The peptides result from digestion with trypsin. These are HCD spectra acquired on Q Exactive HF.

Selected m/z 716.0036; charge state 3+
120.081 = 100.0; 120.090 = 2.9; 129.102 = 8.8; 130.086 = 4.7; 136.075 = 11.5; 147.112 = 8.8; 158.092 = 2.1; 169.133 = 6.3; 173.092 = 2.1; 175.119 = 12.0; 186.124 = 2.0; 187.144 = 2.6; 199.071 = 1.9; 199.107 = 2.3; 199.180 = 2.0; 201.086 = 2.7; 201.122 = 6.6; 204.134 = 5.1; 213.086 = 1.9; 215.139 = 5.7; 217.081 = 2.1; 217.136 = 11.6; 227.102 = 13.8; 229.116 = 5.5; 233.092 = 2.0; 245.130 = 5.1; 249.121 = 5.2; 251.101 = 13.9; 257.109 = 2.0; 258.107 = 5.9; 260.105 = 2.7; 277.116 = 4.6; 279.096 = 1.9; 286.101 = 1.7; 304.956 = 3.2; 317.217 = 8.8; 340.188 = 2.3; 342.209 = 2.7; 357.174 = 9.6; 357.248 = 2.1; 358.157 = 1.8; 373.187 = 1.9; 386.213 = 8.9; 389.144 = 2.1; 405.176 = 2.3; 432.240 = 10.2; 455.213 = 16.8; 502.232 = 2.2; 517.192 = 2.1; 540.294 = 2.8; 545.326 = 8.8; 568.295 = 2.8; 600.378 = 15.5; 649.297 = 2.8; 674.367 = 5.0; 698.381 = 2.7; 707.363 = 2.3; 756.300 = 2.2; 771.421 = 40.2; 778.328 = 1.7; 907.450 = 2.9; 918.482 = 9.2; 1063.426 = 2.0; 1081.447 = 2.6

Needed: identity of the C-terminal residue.
Lysine, i.e. K.

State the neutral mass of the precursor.
In daltons, 2144.989, from (m/z − 1.00728) × 3.

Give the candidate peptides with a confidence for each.
IMQEFESDTFFPEIDLGK
Certainty: very strong, 99%

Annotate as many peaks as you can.
* 147.112 = y1
* 204.134 = y2
* 317.217 = y3
* 432.240 = y4
* 545.326 = y5
* 674.367 = y6
* 771.421 = y7
* 386.213 = y7(2+)
* 918.482 = y8
* 245.130 = b2
* 373.187 = b3
* 502.232 = b4
* 649.297 = b5
* 778.328 = b6
* 1081.447 = b9
* 129.102 = y1-H2O
* 130.086 = y1-NH3
* 186.124 = y2-H2O
* 1063.426 = b9-H2O
* 217.136 = a2
* 199.071 = internal ES-H2O
* 199.107 = internal PE-CO
* 201.122 = internal ID-CO
* 217.081 = internal ES
* 227.102 = internal PE
* 229.116 = internal ID
* 249.121 = internal TF
* 258.107 = internal QE
* 260.105 = internal MQ
* 277.116 = internal EF
* 340.188 = internal PEI
* 358.157 = internal EID
* 389.144 = internal MQE
* 405.176 = internal QEF
* 455.213 = internal PEID
* 568.295 = internal PEIDL
* 120.081 = imm. F

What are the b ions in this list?
b2, b3, b4, b5, b6 and b9.

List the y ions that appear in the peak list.
y1, y2, y3, y4, y5, y6, y7 and y8.

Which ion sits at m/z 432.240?
The ion observed at m/z 432.240 is y4. It represents the last 4 residues (DLGK), charge 1+.

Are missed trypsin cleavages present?
No.